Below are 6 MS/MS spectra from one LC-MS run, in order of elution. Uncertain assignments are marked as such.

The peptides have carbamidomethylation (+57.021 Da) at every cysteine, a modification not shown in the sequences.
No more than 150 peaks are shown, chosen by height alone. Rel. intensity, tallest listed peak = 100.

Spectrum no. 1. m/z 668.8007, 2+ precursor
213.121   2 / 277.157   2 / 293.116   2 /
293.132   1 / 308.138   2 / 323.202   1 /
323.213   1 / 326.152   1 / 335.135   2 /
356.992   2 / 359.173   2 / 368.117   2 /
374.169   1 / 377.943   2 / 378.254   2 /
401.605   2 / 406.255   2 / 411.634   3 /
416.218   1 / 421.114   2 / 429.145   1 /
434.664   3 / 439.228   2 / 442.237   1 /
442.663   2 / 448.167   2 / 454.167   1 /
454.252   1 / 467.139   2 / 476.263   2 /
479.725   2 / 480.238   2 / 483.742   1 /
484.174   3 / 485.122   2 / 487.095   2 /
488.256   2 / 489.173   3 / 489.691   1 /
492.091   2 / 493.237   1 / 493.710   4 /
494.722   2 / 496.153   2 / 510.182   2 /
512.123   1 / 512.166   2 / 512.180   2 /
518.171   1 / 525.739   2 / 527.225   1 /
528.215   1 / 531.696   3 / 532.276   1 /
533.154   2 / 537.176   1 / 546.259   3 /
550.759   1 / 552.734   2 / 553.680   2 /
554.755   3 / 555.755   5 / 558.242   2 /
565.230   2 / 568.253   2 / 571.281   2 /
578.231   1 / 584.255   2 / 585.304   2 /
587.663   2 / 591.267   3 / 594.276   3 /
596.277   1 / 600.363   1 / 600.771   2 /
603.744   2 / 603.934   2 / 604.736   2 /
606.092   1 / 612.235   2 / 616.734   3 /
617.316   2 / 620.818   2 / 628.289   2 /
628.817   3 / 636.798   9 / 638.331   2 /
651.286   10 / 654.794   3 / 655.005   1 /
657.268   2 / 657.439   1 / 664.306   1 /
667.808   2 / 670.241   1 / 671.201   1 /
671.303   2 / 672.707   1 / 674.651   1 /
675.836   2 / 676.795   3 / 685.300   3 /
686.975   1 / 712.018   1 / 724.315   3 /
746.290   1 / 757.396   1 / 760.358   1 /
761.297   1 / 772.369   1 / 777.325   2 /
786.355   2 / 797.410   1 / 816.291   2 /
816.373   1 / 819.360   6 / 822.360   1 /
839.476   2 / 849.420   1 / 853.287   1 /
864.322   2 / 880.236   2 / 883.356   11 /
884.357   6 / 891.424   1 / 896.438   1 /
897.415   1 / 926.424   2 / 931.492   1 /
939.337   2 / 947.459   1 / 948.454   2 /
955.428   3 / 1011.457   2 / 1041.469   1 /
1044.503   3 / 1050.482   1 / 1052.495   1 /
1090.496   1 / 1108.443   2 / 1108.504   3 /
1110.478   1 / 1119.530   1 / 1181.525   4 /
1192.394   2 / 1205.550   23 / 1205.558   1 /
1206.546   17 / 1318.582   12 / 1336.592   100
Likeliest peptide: MPPKPAM[Oxidation]SGMHH (65%) / MPPKPAMSGM[Oxidation]HH (25%)
From protein: Copper(I)-binding protein (CCNA_03617, A0A0H3CFF5)
Assignments under the best match:
326.152	b(3)
454.252	b(4)
554.755	y(10)^2
591.267	b(11)^2
594.276	y(11)-H2O^2
636.798	precursor-CH4SO^2
819.360	y(8)-CH4SO
883.356	y(8)
884.357	y(8) iso1
1011.457	y(9)
1044.503	y(10)-CH4SO
1090.496	y(10)-H2O
1108.504	y(10)
1181.525	b(11)
1205.550	y(11)
1206.546	y(11) iso1
1336.592	precursor

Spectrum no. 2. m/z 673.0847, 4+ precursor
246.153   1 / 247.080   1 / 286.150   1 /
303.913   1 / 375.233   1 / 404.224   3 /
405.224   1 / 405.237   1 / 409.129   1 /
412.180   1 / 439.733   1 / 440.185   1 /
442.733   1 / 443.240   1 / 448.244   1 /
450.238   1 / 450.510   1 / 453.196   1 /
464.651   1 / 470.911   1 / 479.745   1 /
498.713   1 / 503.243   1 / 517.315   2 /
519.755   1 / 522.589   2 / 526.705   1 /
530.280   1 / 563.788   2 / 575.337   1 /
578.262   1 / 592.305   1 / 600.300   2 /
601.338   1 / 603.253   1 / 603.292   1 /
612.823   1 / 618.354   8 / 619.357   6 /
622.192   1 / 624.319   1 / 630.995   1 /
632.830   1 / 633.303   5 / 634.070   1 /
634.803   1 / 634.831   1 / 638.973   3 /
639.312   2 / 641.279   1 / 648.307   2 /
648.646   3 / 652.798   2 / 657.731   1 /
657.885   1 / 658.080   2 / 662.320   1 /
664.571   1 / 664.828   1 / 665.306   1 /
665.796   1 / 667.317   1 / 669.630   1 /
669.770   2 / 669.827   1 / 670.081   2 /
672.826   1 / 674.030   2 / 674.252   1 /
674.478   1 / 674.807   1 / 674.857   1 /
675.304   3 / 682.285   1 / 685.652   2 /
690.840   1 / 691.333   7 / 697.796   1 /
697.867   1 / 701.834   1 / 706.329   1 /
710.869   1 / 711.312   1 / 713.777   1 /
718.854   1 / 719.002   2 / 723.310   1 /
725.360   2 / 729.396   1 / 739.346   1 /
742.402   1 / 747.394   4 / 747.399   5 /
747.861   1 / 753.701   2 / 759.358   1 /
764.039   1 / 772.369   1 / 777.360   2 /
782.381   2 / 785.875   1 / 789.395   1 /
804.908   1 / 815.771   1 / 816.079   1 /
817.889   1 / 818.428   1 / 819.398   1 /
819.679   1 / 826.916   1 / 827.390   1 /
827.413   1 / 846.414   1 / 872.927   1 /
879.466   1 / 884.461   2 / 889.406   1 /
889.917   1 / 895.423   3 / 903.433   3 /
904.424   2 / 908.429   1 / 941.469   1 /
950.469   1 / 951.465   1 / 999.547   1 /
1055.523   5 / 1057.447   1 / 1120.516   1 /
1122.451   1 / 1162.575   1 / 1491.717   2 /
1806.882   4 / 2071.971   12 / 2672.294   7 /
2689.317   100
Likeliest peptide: NNVGRPTRPEAANDAANGHETLTGAR (90%)
Modifications: none | Error: +0.8 ppm | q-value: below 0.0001 | From protein: Probable glycine dehydrogenase (decarboxylating) subunit 2 (gcvPB, Q9A354) | Order taken from the database: N1-R8, P9-A15, T23-G24, A25-R26
Assignments:
246.153	y(2)
286.150	y(3)-NH3
404.224	y(4)
405.224	y(4) iso1
439.733	b(8)-NH3^2
442.733	y(8)^2
448.244	b(8)^2
517.315	y(5)
519.755	y(10)-NH3^2
563.788	y(11)^2
601.338	y(6)-NH3
618.354	y(6)
619.357	y(6) iso1
648.307	b(19)^3
648.646	b(19)^3 iso1
691.333	b(20)^3
729.396	y(7)-H2O
747.399	y(7)
782.381	b(15)^2
817.889	b(16)^2
884.461	y(8)
889.406	y(18)-NH3^2
903.433	b(18)^2
941.469	y(9)
1055.523	y(10)
2071.971	b(20)
2689.317	precursor

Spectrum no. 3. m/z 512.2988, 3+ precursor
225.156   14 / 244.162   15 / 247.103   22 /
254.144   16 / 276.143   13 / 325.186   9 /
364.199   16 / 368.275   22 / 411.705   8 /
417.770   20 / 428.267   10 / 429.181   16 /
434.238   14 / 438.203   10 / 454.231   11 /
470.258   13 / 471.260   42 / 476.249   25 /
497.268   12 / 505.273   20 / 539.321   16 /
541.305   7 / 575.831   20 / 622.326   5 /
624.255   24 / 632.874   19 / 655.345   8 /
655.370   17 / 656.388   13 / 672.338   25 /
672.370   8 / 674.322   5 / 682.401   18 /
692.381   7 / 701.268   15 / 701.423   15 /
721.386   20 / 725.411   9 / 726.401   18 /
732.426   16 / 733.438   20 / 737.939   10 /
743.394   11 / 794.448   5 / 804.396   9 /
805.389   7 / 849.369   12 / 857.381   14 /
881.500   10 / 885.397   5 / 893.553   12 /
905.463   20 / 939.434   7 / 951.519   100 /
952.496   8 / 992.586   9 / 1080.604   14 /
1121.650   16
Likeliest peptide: ATVIAKPEAIAPEPK (99%)
Modifications: none | Error: -1.3 ppm | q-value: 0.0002 | From protein: histidine kinase (chvG, A0A0H3C4S8) | Order taken from the database: T2-I4, A5-K6, P7-E8, P12-E13, P14-K15
Assignments:
244.162	y(2)
254.144	b(3)-H2O
470.258	y(4)
541.305	y(5)
575.831	y(11)^2
725.411	y(7)
732.426	y(14)^2
881.500	b(9)
951.519	y(9)

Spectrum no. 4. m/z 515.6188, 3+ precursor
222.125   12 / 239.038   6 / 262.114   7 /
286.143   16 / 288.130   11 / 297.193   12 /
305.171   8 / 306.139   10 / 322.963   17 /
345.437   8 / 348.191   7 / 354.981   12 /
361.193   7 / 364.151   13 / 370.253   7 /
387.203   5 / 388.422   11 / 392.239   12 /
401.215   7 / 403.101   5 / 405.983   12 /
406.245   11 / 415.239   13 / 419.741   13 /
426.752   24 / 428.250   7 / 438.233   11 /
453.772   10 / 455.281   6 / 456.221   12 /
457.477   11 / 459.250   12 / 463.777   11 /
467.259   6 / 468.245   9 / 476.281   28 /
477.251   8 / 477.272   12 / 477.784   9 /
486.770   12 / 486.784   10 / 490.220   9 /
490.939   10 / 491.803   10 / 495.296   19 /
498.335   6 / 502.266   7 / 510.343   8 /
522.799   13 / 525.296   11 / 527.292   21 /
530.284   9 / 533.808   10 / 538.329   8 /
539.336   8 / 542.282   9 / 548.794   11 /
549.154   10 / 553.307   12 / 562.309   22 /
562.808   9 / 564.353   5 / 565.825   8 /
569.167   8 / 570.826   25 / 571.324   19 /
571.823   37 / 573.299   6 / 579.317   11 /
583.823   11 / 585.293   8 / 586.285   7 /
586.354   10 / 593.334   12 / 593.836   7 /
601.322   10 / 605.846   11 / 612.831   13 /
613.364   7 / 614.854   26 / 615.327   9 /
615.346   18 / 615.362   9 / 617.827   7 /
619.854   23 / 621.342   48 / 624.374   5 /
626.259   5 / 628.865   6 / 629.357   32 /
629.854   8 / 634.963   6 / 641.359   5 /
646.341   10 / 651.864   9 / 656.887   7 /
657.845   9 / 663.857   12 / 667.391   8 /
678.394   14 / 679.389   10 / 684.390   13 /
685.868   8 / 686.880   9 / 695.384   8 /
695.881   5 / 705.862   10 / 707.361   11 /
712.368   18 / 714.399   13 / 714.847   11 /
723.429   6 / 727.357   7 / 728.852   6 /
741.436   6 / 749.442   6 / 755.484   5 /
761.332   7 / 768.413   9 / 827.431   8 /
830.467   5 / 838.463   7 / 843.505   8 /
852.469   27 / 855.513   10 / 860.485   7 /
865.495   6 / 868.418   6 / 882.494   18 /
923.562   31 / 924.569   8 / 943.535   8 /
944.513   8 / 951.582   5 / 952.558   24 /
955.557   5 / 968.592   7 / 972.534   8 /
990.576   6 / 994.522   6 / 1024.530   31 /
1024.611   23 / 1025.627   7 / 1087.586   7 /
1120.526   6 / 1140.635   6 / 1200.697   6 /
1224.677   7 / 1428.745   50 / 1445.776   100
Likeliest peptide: VGFTPAKQLKDAVNG (99%)
Modifications: none | Error: -0.8 ppm | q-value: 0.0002 | From protein: DNA-binding protein HU (CCNA_02416, A0A0H3CAE3) | Order taken from the database: G2-F3, K7-Q8, L9-D11, N14-G15
Assignments:
286.143	internal-DAV
297.193	internal-PAK
387.203	b(4)-H2O
415.239	b(8)^2
428.250	internal-LKDA
486.784	y(9)^2
502.266	b(5)
562.309	y(11)-NH3^2
562.808	y(11)-NH3^2 iso1
570.826	y(11)^2
571.324	y(11)^2 iso1
573.299	b(6)
585.293	y(6)-H2O
586.285	y(6)-NH3
593.334	b(11)^2
593.836	b(11)^2 iso1
612.831	y(12)-NH3^2
619.854	b(12)-H2O^2
621.342	y(12)^2
628.865	b(12)^2
678.394	b(13)^2
685.868	y(13)-H2O^2
714.399	y(14)-H2O^2
827.431	y(8)-NH3
972.534	y(9)
1140.635	y(11)
1224.677	y(12)-NH3
1428.745	y(14)-NH3
1445.776	y(14)

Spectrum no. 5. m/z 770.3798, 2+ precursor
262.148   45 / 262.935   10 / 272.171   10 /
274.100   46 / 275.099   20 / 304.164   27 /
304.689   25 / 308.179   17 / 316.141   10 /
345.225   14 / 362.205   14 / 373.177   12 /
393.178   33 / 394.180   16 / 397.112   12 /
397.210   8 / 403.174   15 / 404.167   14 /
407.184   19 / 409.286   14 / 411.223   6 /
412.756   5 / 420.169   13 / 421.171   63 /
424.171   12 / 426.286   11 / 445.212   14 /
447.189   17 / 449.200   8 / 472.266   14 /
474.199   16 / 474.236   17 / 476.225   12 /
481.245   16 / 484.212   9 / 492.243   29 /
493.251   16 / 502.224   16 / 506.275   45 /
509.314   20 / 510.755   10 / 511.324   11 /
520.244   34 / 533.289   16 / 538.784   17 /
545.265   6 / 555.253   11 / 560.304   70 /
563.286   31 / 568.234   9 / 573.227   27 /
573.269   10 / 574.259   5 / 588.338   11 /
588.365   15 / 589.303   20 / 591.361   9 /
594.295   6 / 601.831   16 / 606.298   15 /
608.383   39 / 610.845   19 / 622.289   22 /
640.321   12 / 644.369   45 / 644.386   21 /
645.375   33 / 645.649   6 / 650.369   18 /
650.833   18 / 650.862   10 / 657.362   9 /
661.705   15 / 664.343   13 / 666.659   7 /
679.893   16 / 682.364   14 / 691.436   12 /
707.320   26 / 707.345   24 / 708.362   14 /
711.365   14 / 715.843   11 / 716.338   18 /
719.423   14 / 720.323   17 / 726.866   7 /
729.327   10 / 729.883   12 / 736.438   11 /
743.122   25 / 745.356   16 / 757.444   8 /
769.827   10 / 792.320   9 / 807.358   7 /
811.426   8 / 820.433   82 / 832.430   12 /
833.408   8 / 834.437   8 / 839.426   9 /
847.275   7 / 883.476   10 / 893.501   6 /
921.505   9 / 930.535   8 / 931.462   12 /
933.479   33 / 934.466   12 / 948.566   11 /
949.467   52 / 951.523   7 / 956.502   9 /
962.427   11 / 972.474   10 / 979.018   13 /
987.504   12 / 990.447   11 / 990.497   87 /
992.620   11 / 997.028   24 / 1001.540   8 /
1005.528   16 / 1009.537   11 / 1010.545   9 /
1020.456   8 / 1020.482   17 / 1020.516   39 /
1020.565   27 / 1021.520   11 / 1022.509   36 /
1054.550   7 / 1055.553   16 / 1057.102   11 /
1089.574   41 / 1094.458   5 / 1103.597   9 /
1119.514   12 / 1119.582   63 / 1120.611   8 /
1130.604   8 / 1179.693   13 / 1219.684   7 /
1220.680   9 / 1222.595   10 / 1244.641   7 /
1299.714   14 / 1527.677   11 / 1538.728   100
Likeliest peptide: SEGFVAELM[Oxidation]NAISR (99%)
Modifications: oxidation on M9 | Error: +3.3 ppm | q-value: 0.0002 | From protein: TonB accessory protein exbB (exbB, A0A0H3CAE9) | Order taken from the database: E2-G3, A11-I12, S13-R14
Assignments:
262.148	y(2)
274.100	b(3)
304.164	internal-GFV
393.178	a(4)
394.180	a(4) iso1
421.171	b(4)
492.243	a(5)
493.251	a(5) iso1
502.224	b(5)-H2O
510.755	y(9)^2
520.244	b(5)
560.304	y(5)
573.269	b(6)-H2O
707.345	y(6)
720.323	b(7)
726.866	y(13)^2
820.433	y(7)
833.408	b(8)
931.462	y(8)-H2O
949.467	y(8)
962.427	b(9)-H2O
1020.516	y(9)
1021.520	y(9) iso1
1094.458	b(10)
1119.582	y(10)
Probably mixed in: QAVPLVQSDAPLVGTGMEAVVAR [z=3] - y(3) 345.225, y(6) 644.369, b(7) 736.438, y(8) 832.430, y(9) 933.479, y(10) 990.497, y(11) 1089.574, y(13) 1299.714

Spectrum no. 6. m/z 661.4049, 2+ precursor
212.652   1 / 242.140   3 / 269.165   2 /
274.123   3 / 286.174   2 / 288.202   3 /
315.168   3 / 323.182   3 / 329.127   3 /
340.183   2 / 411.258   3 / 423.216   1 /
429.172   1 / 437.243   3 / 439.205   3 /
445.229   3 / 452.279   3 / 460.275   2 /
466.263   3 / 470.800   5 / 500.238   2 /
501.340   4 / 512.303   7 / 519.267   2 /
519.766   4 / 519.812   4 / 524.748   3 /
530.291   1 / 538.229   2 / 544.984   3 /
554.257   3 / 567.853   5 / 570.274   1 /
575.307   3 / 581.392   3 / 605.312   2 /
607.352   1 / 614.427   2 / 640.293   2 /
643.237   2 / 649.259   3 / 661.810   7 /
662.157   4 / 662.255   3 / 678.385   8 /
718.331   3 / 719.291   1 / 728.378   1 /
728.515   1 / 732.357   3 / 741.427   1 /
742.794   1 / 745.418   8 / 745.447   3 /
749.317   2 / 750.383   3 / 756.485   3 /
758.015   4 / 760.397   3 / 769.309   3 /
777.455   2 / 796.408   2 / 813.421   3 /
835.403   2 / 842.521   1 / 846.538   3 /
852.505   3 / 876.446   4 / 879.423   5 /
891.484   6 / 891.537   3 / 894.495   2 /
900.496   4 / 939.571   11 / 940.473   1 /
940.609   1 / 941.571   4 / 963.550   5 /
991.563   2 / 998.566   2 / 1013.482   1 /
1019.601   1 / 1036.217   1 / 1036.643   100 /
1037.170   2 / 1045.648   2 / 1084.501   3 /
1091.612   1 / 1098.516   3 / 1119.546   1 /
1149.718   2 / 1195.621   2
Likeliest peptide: ATLPPDLLAVLAK (99%)
Modifications: none | Error: -4.9 ppm | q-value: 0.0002 | From protein: PepSY-associated transmembrane protein (CCNA_03155, A0A0H3CCE6) | Order taken from the database: A1-T2, D6-L7, A9-V10, L11-K13
Assignments:
286.174	b(3)
501.340	y(5)
614.427	y(6)
842.521	y(8)
939.571	y(9)
991.563	b(10)
1019.601	y(10)-NH3
1036.643	y(10)
1149.718	y(11)

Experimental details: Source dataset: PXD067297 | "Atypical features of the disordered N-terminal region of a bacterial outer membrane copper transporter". The analysed material came from Caulobacter vibrioides NA1000. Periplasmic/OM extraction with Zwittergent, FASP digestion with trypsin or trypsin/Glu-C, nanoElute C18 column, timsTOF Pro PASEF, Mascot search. Sample conditions: strain: NA1000; medium: PYE. Digestion enzyme: trypsin. Instrument used: timsTOF Pro.